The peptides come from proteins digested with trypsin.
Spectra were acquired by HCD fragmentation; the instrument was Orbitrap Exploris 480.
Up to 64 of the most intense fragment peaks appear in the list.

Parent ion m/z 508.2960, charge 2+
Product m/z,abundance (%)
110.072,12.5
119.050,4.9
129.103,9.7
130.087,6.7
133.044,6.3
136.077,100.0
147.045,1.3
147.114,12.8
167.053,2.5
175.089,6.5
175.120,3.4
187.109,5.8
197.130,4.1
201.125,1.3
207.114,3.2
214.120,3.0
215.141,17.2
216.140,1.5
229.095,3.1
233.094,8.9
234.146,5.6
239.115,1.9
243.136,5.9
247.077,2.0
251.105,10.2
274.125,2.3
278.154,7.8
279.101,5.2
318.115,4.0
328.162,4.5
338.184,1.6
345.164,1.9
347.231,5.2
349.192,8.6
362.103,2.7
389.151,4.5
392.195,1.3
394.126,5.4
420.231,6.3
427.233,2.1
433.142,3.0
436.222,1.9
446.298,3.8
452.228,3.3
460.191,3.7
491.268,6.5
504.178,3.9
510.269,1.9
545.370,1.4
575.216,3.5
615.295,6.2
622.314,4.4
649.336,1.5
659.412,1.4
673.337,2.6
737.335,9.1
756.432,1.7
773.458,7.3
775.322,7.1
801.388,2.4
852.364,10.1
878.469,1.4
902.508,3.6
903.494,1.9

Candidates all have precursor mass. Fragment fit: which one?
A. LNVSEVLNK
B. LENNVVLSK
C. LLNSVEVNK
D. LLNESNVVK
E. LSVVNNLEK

Answer B: LENNVVLSK.

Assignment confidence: firm, 99%
Annotated peaks: 129.103 = y1-H2O; 130.087 = y1-NH3; 147.114 = y1; 215.141 = a2; 234.146 = y2; 243.136 = b2; 347.231 = y3; 446.298 = y4; 545.370 = y5; 659.412 = y6; 756.432 = y7-NH3; 773.458 = y7; 902.508 = y8
Looks chimeric with: YDDMAAAMK (2+, m/z 508.22): 278.154 = y2; 279.101 = b2; 349.192 = y3; 394.126 = b3; 420.231 = y4; 491.268 = y5; 622.314 = y6; 737.335 = y7; 852.364 = y8